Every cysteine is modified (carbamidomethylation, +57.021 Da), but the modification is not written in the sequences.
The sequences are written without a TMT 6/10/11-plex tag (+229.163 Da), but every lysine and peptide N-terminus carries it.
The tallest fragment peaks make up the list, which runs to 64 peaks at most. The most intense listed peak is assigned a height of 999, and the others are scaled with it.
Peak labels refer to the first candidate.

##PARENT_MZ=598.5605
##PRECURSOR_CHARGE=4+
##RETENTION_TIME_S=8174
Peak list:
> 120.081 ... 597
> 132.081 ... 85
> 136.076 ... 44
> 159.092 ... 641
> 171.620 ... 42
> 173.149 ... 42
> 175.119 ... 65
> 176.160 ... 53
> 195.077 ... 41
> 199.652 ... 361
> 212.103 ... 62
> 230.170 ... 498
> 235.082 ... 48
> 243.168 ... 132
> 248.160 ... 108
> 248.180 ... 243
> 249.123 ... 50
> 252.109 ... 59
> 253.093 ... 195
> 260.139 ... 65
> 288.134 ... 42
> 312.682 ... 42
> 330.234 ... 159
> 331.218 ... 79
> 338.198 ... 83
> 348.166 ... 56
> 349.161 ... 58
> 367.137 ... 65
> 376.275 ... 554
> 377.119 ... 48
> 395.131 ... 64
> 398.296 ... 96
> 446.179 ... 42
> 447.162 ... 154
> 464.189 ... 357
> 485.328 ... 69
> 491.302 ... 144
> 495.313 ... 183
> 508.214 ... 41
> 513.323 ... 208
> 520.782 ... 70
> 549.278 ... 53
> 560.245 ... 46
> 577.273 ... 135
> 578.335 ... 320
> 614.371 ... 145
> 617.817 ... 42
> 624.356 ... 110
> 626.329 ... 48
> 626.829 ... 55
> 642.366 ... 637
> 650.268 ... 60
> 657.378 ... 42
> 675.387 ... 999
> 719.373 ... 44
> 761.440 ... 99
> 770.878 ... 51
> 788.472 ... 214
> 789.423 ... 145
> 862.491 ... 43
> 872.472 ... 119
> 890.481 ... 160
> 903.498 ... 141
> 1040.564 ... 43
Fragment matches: 376.275 = y1 | 491.302 = y2 | 578.335 = y3 | 675.387 = y4 | 338.198 = y4²⁺ | 788.472 = y5 | 903.498 = y6 | 1040.564 = y7 | 520.782 = y7²⁺ | 626.329 = y9²⁺ | 719.373 = y10²⁺ | 657.378 = y4-H2O | 617.817 = y9-NH3²⁺ | 513.323 = b3-CH4SO | 642.366 = b4-CH4SO | 890.481 = b6-CH4SO | 212.103 = int PN | 249.123 = int FT | 252.109 = int NH | 253.093 = int HD | 260.139 = int TW-CO | 288.134 = int TW | 349.161 = int PNH | 367.137 = int NHD | 464.189 = int PNHD | 577.273 = int PNHDL | 120.081 = F immonium | 159.092 = W immonium | 230.170 = tag ion | 626.829 = y9²⁺+i
Proposed peptides:
  M[Oxidation]ISEFTWPNHDLPSDK	90%
PTMs: oxidation on M1; Calculated monoisotopic mass: 2390.1982 Da; Mass error: +6.1 ppm; Explained intensity: 68%; Bonds covered: 9 of 15; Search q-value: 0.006; Order not shown by the fragments: M1-T6, P8-N9

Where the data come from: This one is from Homo sapiens. Sample conditions: material: lung tissue; clinical group: never-smoker lung adenocarcinoma without EGFR or ALK alteration; extract: tryptic peptides, high-pH reversed-phase fraction, global proteome; fraction: 22. Digestion of the proteins employed trypsin. Precursors were fragmented using HCD; instrument: Q Exactive.